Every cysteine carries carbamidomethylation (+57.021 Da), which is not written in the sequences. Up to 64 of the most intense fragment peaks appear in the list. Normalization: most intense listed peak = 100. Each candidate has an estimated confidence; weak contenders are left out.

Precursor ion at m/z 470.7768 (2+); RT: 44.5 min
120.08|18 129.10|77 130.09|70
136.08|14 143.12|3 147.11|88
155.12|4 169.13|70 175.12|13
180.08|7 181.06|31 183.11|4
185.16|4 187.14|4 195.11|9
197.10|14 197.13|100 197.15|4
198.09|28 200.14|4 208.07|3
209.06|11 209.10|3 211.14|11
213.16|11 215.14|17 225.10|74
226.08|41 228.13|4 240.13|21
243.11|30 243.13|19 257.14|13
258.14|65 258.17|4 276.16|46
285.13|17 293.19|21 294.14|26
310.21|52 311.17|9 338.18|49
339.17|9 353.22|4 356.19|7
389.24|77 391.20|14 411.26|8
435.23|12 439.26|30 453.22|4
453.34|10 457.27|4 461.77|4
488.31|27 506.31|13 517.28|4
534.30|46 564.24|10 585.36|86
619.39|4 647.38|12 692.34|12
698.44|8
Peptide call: QNLPVLEK (very high, 99%)
Chemical formula: C42H73N11O13
Precursor mass error: +0.1 ppm
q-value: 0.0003
Source protein: Transketolase (tkt, Q73N48)
Position in protein: 521-528
Precursor neutral mass: 939.539 Da
Peak identities: 147.11 (y1), 276.16 (y2), 389.24 (y3), 488.31 (y4), 585.36 (y5), 293.19 (y5^2), 698.44 (y6), 243.11 (b2), 356.19 (b3), 129.10 (y1-18), 130.09 (y1-17), 258.14 (y2-18), 225.10 (b2-18), 226.08 (b2-17), 338.18 (b3-18), 339.17 (b3-17), 435.23 (b4-18), 534.30 (b5-18), 647.38 (b6-18), 461.77 (precursor-18^2), 169.13 (int(PV-28)), 185.16 (int(VL-28)), 197.13 (int(PV)), 200.14 (int(NL-28)), 211.14 (int(LP)), 213.16 (int(VL)), 215.14 (int(LE-28)), 228.13 (int(NL)), 243.13 (int(LE)), 310.21 (int(LPV)), 439.26 (int(PVLE))

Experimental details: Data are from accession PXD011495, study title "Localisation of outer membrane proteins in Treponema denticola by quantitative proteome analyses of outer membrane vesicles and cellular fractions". Sample source (organism): Treponema denticola ATCC 35405. Sample conditions: strain: ATCC 35405. Proteolysis was carried out with trypsin. Note that the instrument was Q Exactive.